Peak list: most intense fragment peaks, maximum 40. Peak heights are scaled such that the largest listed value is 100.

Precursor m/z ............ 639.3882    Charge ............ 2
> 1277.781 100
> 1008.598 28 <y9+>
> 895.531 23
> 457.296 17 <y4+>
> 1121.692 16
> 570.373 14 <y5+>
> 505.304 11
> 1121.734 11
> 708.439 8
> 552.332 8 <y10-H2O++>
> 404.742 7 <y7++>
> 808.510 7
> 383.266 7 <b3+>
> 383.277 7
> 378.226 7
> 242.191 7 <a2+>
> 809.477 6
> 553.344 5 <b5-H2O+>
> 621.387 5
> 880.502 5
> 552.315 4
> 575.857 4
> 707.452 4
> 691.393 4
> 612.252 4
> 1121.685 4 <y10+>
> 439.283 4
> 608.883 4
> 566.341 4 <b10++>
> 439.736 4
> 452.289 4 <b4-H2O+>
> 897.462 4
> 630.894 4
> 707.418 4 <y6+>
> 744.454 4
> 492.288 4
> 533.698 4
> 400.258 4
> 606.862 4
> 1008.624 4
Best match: [Carbamidomethyl]-VILSTHLGRPK (0.90)
Molecular formula: C57H100N18O15; Bonds covered: 8 of 10; Residues whose order the peaks leave open: G8-P10

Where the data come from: The sample was prepared from Arabidopsis thaliana. The sample: material: seedlings; time: 10 days; extract: anti-GFP immunoprecipitation. The sample was digested using trypsin. Acquisition details: instrument timsTOF Pro, fragmentation CID.